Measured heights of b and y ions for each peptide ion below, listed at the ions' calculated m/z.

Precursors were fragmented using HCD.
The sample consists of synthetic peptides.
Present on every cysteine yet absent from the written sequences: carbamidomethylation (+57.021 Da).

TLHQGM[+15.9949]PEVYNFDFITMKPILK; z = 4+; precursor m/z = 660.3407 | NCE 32
    {147.1128, 0.64} (y1)
    {187.1441, 0.37} (y3 2+)
    {215.1390, 0.21} (b2)
    {260.1969, 0.29} (y2)
    {342.6603, 0.10} (b6 2+)
    {352.1979, 0.21} (b3)
    {391.1867, 0.10} (b7 2+)
    {455.7080, 0.28} (b8 2+)
    {470.3337, 0.83} (y4)
    {480.2565, 0.14} (b4)
    {505.2422, 0.14} (b9 2+)
    {537.2780, 0.47} (b5)
    {545.8383, 0.10} (y9 2+)
    {598.4286, 0.29} (y5)
    {652.3497, 0.09} (y16 3+)
    {676.8860, 0.27} (y11 2+)
    {684.3134, 1.00} (b6)
    {729.4691, 0.24} (y6)
    {733.9074, 0.27} (y12 2+)
    {815.4391, 0.52} (y13 2+)
    {830.5168, 0.86} (y7)
    {864.9733, 0.29} (y14 2+)
    {910.4088, 0.26} (b8)
    {943.6009, 0.33} (y8)
    {1009.4772, 0.20} (b9)
    {1090.6693, 0.26} (y9)
    {1205.6963, 0.23} (y10)
    {1352.7646, 0.17} (y11)

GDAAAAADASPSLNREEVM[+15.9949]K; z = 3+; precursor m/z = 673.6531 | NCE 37
    {147.1128, 0.20} (y1)
    {173.0557, 0.20} (b2)
    {244.0928, 1.00} (b3)
    {294.1482, 0.23} (y2)
    {315.1299, 0.44} (b4)
    {386.1670, 0.20} (b5)
    {393.2166, 0.06} (y3)
    {457.2041, 0.06} (b6)
    {522.2592, 0.03} (y4)
    {528.2413, 0.02} (b7)
    {609.8110, 0.27} (y10 2+)
    {653.3270, 0.11} (y11 2+)
    {688.8456, 0.12} (y12 2+)
    {746.3590, 0.10} (y13 2+)
    {781.8776, 0.08} (y14 2+)
    {807.4029, 0.02} (y6)
    {817.3961, 0.08} (y15 2+)
    {852.9147, 0.06} (y16 2+)
    {921.4459, 0.05} (y7)
    {1034.5299, 0.03} (y8)
    {1121.5619, 0.05} (y9)
    {1218.6147, 0.27} (y10)
    {1305.6467, 0.08} (y11)
    {1376.6838, 0.03} (y12)
    {1491.7108, 0.02} (y13)

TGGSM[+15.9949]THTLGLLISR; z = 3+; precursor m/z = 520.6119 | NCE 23
    {159.0764, 0.37} (b2)
    {175.1190, 0.02} (y1)
    {188.1212, 0.01} (y3 2+)
    {216.0979, 0.06} (b3)
    {244.6632, 0.04} (y4 2+)
    {262.1510, 0.06} (y2)
    {301.2052, 0.02} (y5 2+)
    {303.1299, 0.02} (b4)
    {329.7159, 0.01} (y6 2+)
    {344.6396, 0.04} (b7 2+)
    {375.2350, 0.22} (y3)
    {386.2580, 0.01} (y7 2+)
    {395.1634, 0.09} (b8 2+)
    {436.7818, 0.02} (y8 2+)
    {450.1653, 0.01} (b5)
    {451.7055, 0.09} (b9 2+)
    {480.2162, 0.06} (b10 2+)
    {488.3191, 0.19} (y4)
    {505.3113, 0.03} (y9 2+)
    {536.7582, 0.10} (b11 2+)
    {555.8351, 0.06} (y10 2+)
    {593.3002, 0.07} (b12 2+)
    {601.4032, 0.04} (y5)
    {629.3528, 0.09} (y11 2+)
    {649.8423, 0.01} (b13 2+)
    {658.4246, 0.24} (y6)
    {672.8688, 0.16} (y12 2+)
    {688.2719, 0.02} (b7)
    {701.3796, 1.00} (y13 2+)
    {729.8903, 0.89} (y14 2+)
    {771.5087, 0.05} (y7)
    {789.3196, 0.01} (b8)
    {872.5564, 0.03} (y8)
    {902.4036, 0.01} (b9)
    {959.4251, 0.03} (b10)
    {1009.6153, 0.01} (y9)
    {1072.5092, 0.03} (b11)

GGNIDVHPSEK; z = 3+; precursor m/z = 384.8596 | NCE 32
    {115.0502, 0.19} (b2)
    {147.1128, 0.11} (y1)
    {229.0931, 0.08} (b3)
    {230.6237, 0.06} (y4 2+)
    {276.1554, 0.05} (y2)
    {299.1532, 0.25} (y5 2+)
    {348.6874, 0.13} (y6 2+)
    {363.1874, 0.13} (y3)
    {406.2009, 0.23} (y7 2+)
    {460.2402, 1.00} (y4)
    {462.7429, 0.06} (y8 2+)
    {597.2991, 0.19} (y5)
    {696.3675, 0.12} (y6)
    {811.3945, 0.17} (y7)

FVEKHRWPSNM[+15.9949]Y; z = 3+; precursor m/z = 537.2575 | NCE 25
    {182.0812, 0.28} (y1)
    {247.1441, 0.09} (b2)
    {329.1166, 0.06} (y2)
    {376.1867, 0.02} (b3)
    {399.2245, 0.04} (b6 2+)
    {443.1595, 0.01} (y3)
    {492.2641, 0.06} (b7 2+)
    {540.7905, 0.02} (b8 2+)
    {553.7454, 0.02} (y8 2+)
    {584.3065, 0.05} (b9 2+)
    {617.7929, 0.03} (y9 2+)
    {641.3280, 1.00} (b10 2+)
    {641.3406, 1.00} (b5)
    {682.3142, 0.29} (y10 2+)
    {714.8457, 0.90} (b11 2+)
    {731.8484, 0.12} (y11 2+)
    {797.4417, 0.01} (b6)
    {813.3236, 0.01} (y6)
    {969.4247, 0.01} (y7)
    {983.5210, 0.01} (b7)
    {1106.4836, 0.01} (y8)

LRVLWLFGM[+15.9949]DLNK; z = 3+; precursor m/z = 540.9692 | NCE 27
    {147.1128, 0.13} (y1)
    {261.1557, 0.17} (y2)
    {334.7158, 0.18} (b5 2+)
    {374.2398, 0.11} (y3)
    {391.2578, 0.11} (b6 2+)
    {420.6996, 0.50} (y7 2+)
    {477.2417, 0.08} (y8 2+)
    {482.3449, 0.27} (b4)
    {489.2667, 0.11} (y4)
    {636.3021, 0.16} (y5)
    {668.4243, 0.90} (b5)
    {693.3236, 1.00} (y6)
    {781.5083, 0.96} (b6)
    {840.3920, 0.89} (y7)
    {928.5767, 0.06} (b7)
    {953.4761, 0.16} (y8)